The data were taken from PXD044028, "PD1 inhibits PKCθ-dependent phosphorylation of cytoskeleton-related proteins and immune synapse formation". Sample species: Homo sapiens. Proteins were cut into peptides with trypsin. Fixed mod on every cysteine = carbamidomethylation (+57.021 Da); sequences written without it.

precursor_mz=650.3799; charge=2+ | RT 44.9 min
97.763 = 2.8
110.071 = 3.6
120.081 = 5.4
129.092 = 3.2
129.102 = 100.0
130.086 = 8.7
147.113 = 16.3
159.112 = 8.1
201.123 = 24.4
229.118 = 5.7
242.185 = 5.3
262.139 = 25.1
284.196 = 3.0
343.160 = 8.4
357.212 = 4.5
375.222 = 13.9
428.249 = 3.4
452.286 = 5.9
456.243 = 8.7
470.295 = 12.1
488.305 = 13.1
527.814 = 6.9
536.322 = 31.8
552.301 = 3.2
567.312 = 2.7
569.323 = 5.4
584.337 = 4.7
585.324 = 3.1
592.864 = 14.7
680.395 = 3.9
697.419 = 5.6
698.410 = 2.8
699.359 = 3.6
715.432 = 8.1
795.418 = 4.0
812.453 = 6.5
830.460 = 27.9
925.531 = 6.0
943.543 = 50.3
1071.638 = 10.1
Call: DLKLDNILLDK
Confidence: confident, 99%
Modifications: none
Intensity explained: 90%
Cleavages seen: 10 of 10
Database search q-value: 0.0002
Protein: Protein kinase C theta type (PRKCQ, Q04759)
Position in protein: 504-514
Order not shown by the fragments: none
Ion assignments: 129.10: y1-H2O, 130.09: y1-NH3, 147.11: y1, 201.12: a2, 229.12: b2, 242.19: internal LK, 262.14: y2, 343.16: internal LDN, 357.21: b3, 375.22: y3, 452.29: b4-H2O, 456.24: internal LDNI, 470.30: b4, 488.31: y4, 527.81: y9-NH3^2, 536.32: y9^2, 567.31: b5-H2O, 585.32: b5, 592.86: y10^2, 697.42: y6-H2O, 698.41: y6-NH3, 699.36: b6, 715.43: y6, 795.42: b7-NH3, 812.45: b7, 830.46: y7, 925.53: b8, 943.54: y8, 1071.64: y9